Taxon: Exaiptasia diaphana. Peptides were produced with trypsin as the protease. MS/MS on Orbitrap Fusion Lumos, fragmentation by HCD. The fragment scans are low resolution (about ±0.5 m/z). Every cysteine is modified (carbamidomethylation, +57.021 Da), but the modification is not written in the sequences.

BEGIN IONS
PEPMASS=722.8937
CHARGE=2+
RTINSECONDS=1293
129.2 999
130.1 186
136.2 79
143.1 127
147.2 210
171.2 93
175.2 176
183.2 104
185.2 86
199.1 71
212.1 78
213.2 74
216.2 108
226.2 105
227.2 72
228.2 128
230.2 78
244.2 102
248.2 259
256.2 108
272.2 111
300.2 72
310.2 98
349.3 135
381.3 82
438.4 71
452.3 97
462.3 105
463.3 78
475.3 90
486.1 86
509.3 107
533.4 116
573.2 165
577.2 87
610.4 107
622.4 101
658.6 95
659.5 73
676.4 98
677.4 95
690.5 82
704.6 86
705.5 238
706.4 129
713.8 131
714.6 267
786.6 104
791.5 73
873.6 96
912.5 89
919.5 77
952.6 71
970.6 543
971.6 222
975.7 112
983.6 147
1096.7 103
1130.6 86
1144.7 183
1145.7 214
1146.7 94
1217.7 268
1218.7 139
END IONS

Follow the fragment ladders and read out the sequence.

Precursor: m/z 722.8937; charge: 2+; neutral mass: 1443.773 Da.

y-ion series, C-terminus onward, starting at 19.018 (water plus a proton):
y1 147.2: +128.2 = K/Q
y2 248.2: +101.0 = T
y3 349.3: +101.1 = T
y4 462.3: +113.0 = L/I
y5 533.4: +71.1 = A
y 786.6: +253.2 = a mass that would fit P + R
y 873.6: +87.0 = S
y 970.6: +97.0 = P
y 1130.6: +160.0 = C(+57.02)
y 1217.7: +87.1 = S
Subtracting the last y ion from MH+: 227.1 = a mass that would fit A + R, or K/Q + V, or L/I + N

b series, N-terminal residue first, counted from a proton (1.007):
b2 228.2: +227.2 = a mass that would fit A + R, or K/Q + V, or L/I + N
b4 475.3: +247.1 = a mass that would fit C(+57.02) + S
b 912.5: +437.2 = residues not identified by this step
b 983.6: +71.1 = A
b 1096.7: +113.1 = L/I
Gap between the last b ion and the whole peptide (MH+, less water): 330.1 = residues not identified by this step

That gives <gap 227.2>SCPS<gap 253.2>ALTT(K/Q); these steps do not settle the rest. Each L may be isoleucine.

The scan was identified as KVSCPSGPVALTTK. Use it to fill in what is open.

KV accounts for the 227.2 gap (calc. 227.163).
GPV accounts for the 253.2 gap (calc. 253.143).
Total: 1443.776 Da calculated, 1443.773 Da from the precursor.

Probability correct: 99%
Peak assignments: 147.2: y1, 248.2: y2, 349.3: y3, 462.3: y4, 533.4: y5, 786.6: y8, 873.6: y9, 970.6: y10, 486.1: y10++, 1130.6: y11, 1217.7: y12, 228.2: b2, 475.3: b4, 912.5: b9, 983.6: b10, 1096.7: b11, 129.2: y1-H2O, 230.2: y2-H2O, 952.6: y10-H2O, 971.6: y10 M+1, 1218.7: y12 M+1